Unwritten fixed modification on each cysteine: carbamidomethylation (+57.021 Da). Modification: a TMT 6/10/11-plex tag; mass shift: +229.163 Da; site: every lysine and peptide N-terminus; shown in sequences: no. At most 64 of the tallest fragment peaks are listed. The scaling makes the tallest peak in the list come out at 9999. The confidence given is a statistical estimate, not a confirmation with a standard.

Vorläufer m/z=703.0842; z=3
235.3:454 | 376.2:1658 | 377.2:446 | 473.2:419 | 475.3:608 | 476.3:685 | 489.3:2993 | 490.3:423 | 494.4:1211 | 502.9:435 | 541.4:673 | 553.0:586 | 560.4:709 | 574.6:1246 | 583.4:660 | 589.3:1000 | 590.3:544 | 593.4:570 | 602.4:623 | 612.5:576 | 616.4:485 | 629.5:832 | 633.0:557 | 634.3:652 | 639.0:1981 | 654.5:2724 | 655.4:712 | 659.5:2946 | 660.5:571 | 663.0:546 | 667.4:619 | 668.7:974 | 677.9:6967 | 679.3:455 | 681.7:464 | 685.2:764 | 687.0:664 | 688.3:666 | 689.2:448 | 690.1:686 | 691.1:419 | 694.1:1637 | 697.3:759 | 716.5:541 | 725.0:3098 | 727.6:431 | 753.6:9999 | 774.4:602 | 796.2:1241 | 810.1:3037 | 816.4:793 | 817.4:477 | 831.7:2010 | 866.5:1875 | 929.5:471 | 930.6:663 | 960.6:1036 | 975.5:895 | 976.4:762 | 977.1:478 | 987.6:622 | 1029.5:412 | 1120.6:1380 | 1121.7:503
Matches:
1) VVLLVPHCEGDGILK (0.99)
Mods: only the fixed ones
Molecular formula: C90[13C]8H165N21[15N]2O25S
Precursor error: +1.5 ppm
Share of listed intensity explained: 68%
Protein: Threonylcarbamoyl-AMP synthase (SUA5, P32579)
Taxon: Saccharomyces cerevisiae
Precursor neutral mass: 2106.231 Da
Interpreted peaks:
235.3:454 ? | 376.2:1658 y1 | 377.2:446 y1 iso1 | 473.2:419 ? | 475.3:608 ? | 476.3:685 ? | 489.3:2993 y2 | 490.3:423 y2 iso1 | 494.4:1211 b7²⁺ | 502.9:435 ? | 541.4:673 b3 | 553.0:586 ? | 560.4:709 ? | 574.6:1246 b8²⁺ | 583.4:660 ? | 589.3:1000 ? | 590.3:544 ? | 593.4:570 ? | 602.4:623 y3 | 612.5:576 ? | 616.4:485 ? | 629.5:832 y9²⁺ | 633.0:557 ? | 634.3:652 ? | 639.0:1981 b9²⁺ | 654.5:2724 b4 | 655.4:712 b4 iso1 | 659.5:2946 y4 | 660.5:571 y4 iso1 | 663.0:546 ? | 667.4:619 b10²⁺ | 668.7:974 ? | 677.9:6967 y10²⁺ | 679.3:455 ? | 681.7:464 ? | 685.2:764 ? | 687.0:664 ? | 688.3:666 ? | 689.2:448 ? | 690.1:686 ? | 691.1:419 ? | 694.1:1637 ? | 697.3:759 ? | 716.5:541 ? | 725.0:3098 b11²⁺ | 727.6:431 y11²⁺ | 753.6:9999 b12²⁺ or b5 | 774.4:602 y5 | 796.2:1241 ? | 810.1:3037 b13²⁺ | 816.4:793 ? | 817.4:477 ? | 831.7:2010 y13-H2O²⁺ or y6 | 866.5:1875 b14²⁺ | 929.5:471 ? | 930.6:663 ? | 960.6:1036 y7 | 975.5:895 ? | 976.4:762 ? | 977.1:478 ? | 987.6:622 b7 | 1029.5:412 ? | 1120.6:1380 y8 | 1121.7:503 y8 iso1

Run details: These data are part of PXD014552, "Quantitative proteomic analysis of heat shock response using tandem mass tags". Species: Saccharomyces cerevisiae. Yeast proteome changes during the heat shock response were quantified with TMT 2-plex labelling to assess the precision of peptide-level quantitation using multinotch MS3. Each labelled mix combines two conditions, was fractionated by basic-pH reversed-phase chromatography, and was analysed as a series of fractions; three such experiments were run. Sample details: run type: fraction series; method: TMT 2-plex, multinotch SPS-MS3, Orbitrap Fusion; fraction: super-fraction 1. Expect fragment mass errors of up to 0.5 m/z.